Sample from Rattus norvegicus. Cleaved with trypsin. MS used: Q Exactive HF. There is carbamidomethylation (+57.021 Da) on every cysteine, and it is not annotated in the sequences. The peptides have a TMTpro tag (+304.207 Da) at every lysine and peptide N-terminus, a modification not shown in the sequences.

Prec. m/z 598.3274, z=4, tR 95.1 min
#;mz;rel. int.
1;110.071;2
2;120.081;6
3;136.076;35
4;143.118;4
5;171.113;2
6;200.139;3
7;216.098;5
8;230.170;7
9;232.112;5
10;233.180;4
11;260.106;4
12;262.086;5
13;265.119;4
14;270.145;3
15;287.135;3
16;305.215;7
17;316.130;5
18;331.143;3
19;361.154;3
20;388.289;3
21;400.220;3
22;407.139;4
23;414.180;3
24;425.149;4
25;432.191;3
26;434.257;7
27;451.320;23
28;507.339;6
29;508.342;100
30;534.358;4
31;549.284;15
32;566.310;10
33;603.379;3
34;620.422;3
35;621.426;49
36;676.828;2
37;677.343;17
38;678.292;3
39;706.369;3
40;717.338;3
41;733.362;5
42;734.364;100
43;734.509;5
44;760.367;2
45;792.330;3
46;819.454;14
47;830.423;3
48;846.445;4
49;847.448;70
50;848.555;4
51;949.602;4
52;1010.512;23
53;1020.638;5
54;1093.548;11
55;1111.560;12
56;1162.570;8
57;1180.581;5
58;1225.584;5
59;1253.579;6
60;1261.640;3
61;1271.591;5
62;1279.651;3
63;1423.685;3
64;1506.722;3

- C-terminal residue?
  K, lysine.

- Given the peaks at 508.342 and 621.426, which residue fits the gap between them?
  The difference is 113.084, which corresponds to leucine or isoleucine (L/I), residue mass 113.084.

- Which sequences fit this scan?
  EDQGIYTCVATNILGK, 0.99

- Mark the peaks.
  451.320 y1, 508.342 y2, 621.426 y3, 734.509 y4, 848.555 y5, 949.602 y6, 1020.638 y7, 434.257 b1, 549.284 b2, 677.343 b3, 734.364 b4, 847.448 b5, 1010.512 b6, 1111.560 b7, 1271.591 b8, 717.338 b4-NH3, 830.423 b5-NH3, 1093.548 b7-H2O, 1253.579 b8-H2O, 1423.685 b10-H2O, 706.369 a4, 819.454 a5, 143.118 int(GI-CO), 171.113 int(GI), 216.098 int(TN), 232.112 int(CV-CO), 260.106 int(CV), 262.086 int(TC), 265.119 int(YT), 287.135 int(ATN), 331.143 int(CVA), 361.154 int(TCV), 400.220 int(ATNI), 407.139 int(YTC-H2O), 425.149 int(YTC), 432.191 int(TCVA), 136.076 immonium Y, 305.215 intact tag

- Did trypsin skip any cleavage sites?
  Count: 0.